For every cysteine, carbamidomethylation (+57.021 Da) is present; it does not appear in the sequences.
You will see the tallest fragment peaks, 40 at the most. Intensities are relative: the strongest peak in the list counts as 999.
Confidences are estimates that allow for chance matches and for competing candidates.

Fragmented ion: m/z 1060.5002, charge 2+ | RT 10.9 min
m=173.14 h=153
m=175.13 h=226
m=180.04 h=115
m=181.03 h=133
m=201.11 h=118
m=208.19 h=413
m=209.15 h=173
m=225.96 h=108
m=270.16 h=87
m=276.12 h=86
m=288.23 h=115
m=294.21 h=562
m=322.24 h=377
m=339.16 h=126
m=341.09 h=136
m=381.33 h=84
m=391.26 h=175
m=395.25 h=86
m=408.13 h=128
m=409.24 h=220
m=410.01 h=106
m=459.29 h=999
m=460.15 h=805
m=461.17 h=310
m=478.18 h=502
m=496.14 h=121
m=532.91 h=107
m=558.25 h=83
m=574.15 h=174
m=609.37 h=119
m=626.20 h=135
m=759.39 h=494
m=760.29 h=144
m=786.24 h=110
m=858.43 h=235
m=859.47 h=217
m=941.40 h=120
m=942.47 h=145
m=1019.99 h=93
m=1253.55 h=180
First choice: QPLSSMCPTIM(+15.99)VGQDGQVR (more likely than not) or QPLSSM(+15.99)CPTIMVGQDGQVR (less likely)
Precursor neutral mass: 2118.986 Da
Ion assignments for the leading candidate:
  175.13 y1
  459.29 y4
  574.15 y5
  759.39 y7
  858.43 y8
  339.16 b3
  208.19 b2-H2O
  322.24 b3-NH3
  408.13 b4-H2O
  409.24 b4-NH3
  496.14 b5-NH3
  626.20 b6-H2O
  786.24 b7-H2O
  760.29 y7 13C

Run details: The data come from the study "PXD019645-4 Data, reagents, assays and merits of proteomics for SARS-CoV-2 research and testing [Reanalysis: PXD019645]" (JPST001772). Peptides were produced with trypsin as the protease. Recorded on Orbitrap Fusion Lumos. Fragments were measured at unit resolution, so match them within 0.5 m/z.